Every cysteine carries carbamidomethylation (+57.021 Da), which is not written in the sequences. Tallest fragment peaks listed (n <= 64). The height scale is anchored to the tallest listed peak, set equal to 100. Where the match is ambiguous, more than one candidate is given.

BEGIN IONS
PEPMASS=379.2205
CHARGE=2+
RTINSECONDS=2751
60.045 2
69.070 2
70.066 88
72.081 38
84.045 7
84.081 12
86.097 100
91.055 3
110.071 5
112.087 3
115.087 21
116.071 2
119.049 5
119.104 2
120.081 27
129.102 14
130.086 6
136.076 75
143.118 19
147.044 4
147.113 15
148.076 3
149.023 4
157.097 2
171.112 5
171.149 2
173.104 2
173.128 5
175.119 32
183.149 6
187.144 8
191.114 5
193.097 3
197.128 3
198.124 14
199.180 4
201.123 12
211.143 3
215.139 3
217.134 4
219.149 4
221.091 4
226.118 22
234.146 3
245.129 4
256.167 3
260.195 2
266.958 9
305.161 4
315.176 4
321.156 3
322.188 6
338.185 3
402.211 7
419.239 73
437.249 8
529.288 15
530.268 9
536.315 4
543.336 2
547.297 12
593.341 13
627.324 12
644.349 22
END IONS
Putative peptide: IGAPFPR - 60%; IGAPPFR - 15%; something else - 25%
The peaks leave doubt about the order of one residue pair.
Precursor neutral mass: 756.426 Da
Fragment assignments (top candidate): P immonium (70.066), L/I immonium (86.097), R-NH3 immonium (112.087), F immonium (120.081), a2 (143.118), b2 (171.112), y1 (175.119), int PF-CO (217.134), int GAP (226.118), int PF (245.129), y3-NH3 (402.211), y3 (419.239), y6-NH3 (627.324), y6 (644.349)

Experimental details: Sampled organism(s): Schistosoma mansoni. The protein sample was treated with trypsin for digestion.